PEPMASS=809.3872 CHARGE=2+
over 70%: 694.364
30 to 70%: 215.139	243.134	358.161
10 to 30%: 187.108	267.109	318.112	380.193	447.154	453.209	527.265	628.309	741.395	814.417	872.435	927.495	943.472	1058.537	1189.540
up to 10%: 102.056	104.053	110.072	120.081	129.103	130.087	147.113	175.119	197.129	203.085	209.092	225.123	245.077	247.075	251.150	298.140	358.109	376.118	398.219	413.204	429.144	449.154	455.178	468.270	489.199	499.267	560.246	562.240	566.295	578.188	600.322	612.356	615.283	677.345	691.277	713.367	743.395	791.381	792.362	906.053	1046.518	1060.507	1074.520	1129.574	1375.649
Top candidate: IEDMAMLTFLHEPA (99%)
PTMs: none | Elemental formula: C72H112N16O22S2 | Explained intensity: 52% | Bond coverage: 10 of 13 | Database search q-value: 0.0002 | Observed mass: 1616.760 Da | Specificity: one end was not made by the enzyme | Residues the ladder does not order: I1-E2, H11-E12, P13-A14
Identified fragments:
ion	m/z
y2	187.108
y4	453.209
y5	566.295
y6	713.367
y7	814.417
y8	927.495
y9	1058.537
y10	1129.574
y12	1375.649
b2	243.134
b3	358.161
b4	489.199
b5	560.246
b6	691.277
y3-H2O	298.140
b2-H2O	225.123
a2	215.139
int DMA	318.112
int EDM-H2O	358.109
int EDM	376.118
int LHE	380.193
int FLH	398.219
int EDMA	447.154
int DMAM	449.154
int TFLH	499.267
int FLHE	527.265
imm(E)	102.056
imm(M)	104.053
imm(H)	110.072
imm(F)	120.081

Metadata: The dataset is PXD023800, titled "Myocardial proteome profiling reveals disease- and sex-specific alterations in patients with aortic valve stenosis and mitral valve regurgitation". Sample origin: Homo sapiens. The protein sample was treated with trypsin for digestion. MS/MS fragmentation: HCD.